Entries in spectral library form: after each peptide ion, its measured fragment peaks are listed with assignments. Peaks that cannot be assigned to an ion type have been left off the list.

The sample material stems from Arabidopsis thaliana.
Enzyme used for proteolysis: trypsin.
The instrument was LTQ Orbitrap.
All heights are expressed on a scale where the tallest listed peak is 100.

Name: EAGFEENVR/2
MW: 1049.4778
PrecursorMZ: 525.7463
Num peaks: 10
120.0803 77 imm F
173.0913 21 a2
175.1186 19 y1
183.0761 20 b2-18
274.1866 18 y2
388.2293 27 y3
517.2733 80 y4
628.3033 25 y5-18
646.3168 100 y5
850.4059 77 y7
How sure: almost certain, 99%

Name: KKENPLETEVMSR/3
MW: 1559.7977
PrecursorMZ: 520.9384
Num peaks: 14
129.1020 13 b2^2
262.1499 15 y2
290.6575 15 b5-17^2
299.1719 16 b5^2
347.1984 17 b6-17^2
393.1912 27 y3
420.2302 23 b7^2
492.2599 50 y4
514.9404 11 parent-18^3
621.3055 37 y5
704.3424 15 y6-18
722.3489 80 y6
833.3811 32 y7-18
851.3905 100 y7
How sure: almost certain, 99%

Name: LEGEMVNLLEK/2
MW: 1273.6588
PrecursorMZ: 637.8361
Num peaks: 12
129.1016 17 y1-18
130.0858 19 y1-17
147.1127 21 y1
215.1389 80 a2
243.1341 40 b2
276.1552 14 y2
300.1540 15 b3
616.3663 30 y5
715.4365 14 y6
846.4788 25 y7
1032.5381 100 y9
1161.5771 27 y10
How sure: almost certain, 99%

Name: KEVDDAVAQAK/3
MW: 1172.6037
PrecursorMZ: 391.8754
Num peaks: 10
129.1017 46 y1-18
130.0858 26 y1-17
147.1129 23 y1
218.1497 38 y2
357.2153 19 b3
417.2459 100 y4
472.2441 29 b4
516.3185 23 y5
587.2709 32 b5
658.3051 21 b6
How sure: almost certain, 99%